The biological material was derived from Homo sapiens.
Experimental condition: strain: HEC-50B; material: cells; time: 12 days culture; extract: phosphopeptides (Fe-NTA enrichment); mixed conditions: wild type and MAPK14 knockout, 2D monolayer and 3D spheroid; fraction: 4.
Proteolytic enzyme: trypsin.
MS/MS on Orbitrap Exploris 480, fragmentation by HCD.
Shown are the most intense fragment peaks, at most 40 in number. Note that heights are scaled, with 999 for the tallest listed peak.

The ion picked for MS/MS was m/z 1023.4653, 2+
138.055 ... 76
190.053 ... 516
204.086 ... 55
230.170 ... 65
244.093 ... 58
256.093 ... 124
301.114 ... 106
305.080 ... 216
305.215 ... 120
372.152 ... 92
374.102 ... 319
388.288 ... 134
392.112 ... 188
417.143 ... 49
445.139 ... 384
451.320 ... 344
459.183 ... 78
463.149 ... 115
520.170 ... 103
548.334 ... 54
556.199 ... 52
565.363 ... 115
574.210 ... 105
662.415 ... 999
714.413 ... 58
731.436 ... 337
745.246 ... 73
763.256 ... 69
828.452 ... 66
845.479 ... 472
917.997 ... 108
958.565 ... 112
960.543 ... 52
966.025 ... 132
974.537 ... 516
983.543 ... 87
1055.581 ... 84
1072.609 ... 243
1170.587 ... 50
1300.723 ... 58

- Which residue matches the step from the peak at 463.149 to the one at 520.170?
  For a gap of 57.021, the match is glycine (G), with residue mass 57.021.

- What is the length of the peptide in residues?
  15 residues.

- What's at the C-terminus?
  It is lysine (K).

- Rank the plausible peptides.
  [+42.0106]-M[+15.9949]DSAGQDINLNS[+79.9663]PNK[+304.2071] [confident, 99%]

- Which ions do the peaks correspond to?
  451.32: y1 +K[+304.2071]; 565.36: y2 +N; 662.42: y3 +P; 1170.59: y7; 190.05: b1 +[+42.0106]-M[+15.9949]; 305.08: b2 +D; 392.11: b3 +S; 463.15: b4 +A; 520.17: b5 +G; 763.26: b7 +QD; 548.33: y2-NH3; 731.44: y4-H3PO4; 845.48: y5-H3PO4; 958.57: y6-H3PO4; 1072.61: y7-H3PO4; 1300.72: y9-H3PO4; 374.10: b3-H2O; 445.14: b4-H2O; 745.25: b7-H2O; 244.09: internal QD; 301.11: internal GQD; 372.15: internal AGQD; 305.22: intact tag

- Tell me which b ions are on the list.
  b1, b2, b3, b4, b5 and b7.